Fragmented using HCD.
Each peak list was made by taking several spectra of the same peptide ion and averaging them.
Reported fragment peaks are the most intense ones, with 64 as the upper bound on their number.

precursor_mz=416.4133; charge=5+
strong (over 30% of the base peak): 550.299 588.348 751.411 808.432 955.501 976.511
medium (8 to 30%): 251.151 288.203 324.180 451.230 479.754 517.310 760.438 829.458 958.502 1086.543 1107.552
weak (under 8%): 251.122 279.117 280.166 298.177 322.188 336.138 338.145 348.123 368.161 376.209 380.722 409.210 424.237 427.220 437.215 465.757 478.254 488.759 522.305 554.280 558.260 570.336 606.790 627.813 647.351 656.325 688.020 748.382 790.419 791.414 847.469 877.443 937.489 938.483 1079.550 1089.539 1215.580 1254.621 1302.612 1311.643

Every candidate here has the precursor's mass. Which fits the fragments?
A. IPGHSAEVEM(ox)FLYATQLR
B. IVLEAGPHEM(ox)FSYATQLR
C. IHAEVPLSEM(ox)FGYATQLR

Answer C: IHAEVPLSEM(ox)FGYATQLR.

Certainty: confident
Ion assignments: 288.203 = y2, 517.310 = y4, 588.348 = y5, 751.411 = y6, 376.209 = y6++, 808.432 = y7, 955.501 = y8, 478.254 = y8++, 251.151 = b2, 322.188 = b3, 451.230 = b4, 550.299 = b5, 647.351 = b6, 324.180 = b6++, 760.438 = b7, 380.722 = b7++, 847.469 = b8, 424.237 = b8++, 976.511 = b9, 488.759 = b9++, 570.336 = y5-H2O, 790.419 = y7-H2O, 937.489 = y8-H2O, 938.483 = y8-NH3, 1254.621 = y11-CH4SO, 829.458 = b8-H2O, 958.502 = b9-H2O, 479.754 = b9-H2O++, 522.305 = a5, 280.166 = internal PLS-H2O, 298.177 = internal PLS, 338.145 = internal HAE, 368.161 = internal FGY, 427.220 = internal PLSE, 437.215 = internal HAEV, 791.414 = y7-H2O isotope